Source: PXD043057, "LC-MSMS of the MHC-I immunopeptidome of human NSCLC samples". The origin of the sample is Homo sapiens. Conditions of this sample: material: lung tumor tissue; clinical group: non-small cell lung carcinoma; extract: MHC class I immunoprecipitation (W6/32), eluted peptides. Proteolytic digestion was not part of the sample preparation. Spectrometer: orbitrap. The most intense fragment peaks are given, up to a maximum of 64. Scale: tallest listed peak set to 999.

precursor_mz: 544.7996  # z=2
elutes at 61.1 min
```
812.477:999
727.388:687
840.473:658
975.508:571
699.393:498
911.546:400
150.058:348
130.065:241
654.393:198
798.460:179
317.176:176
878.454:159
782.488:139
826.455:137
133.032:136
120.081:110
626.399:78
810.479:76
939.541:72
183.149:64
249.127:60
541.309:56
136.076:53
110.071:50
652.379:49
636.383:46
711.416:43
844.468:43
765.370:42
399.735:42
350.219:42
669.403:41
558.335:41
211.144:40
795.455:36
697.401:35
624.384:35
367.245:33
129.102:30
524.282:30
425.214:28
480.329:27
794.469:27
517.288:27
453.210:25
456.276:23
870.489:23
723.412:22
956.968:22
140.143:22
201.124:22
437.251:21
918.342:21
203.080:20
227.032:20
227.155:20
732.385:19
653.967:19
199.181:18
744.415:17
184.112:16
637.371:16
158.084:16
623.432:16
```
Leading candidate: IPLRSSWVM (99%)
Modifications: none
Molecular formula: C50H81N13O12S
Calculated monoisotopic mass: 1087.5848 Da
Error: -0.2 ppm
Matched intensity: 63%
Bond coverage: 7 of 8
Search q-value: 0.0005
Observed mass: 1087.585 Da
Annotation:
- 150.058: y1
- 183.149: a2
- 211.144: b2
- 249.127: y2
- 367.245: internal-PLR
- 480.329: b4
- 541.309: internal-PLRSS
- 626.399: a6
- 636.383: b6-H2O
- 637.371: b6-NH3
- 654.393: b6
- 727.388: internal-PLRSSW
- 765.370: y6
- 812.477: a7
- 840.473: b7
- 878.454: y7
- 911.546: a8
- 939.541: b8
- 975.508: y8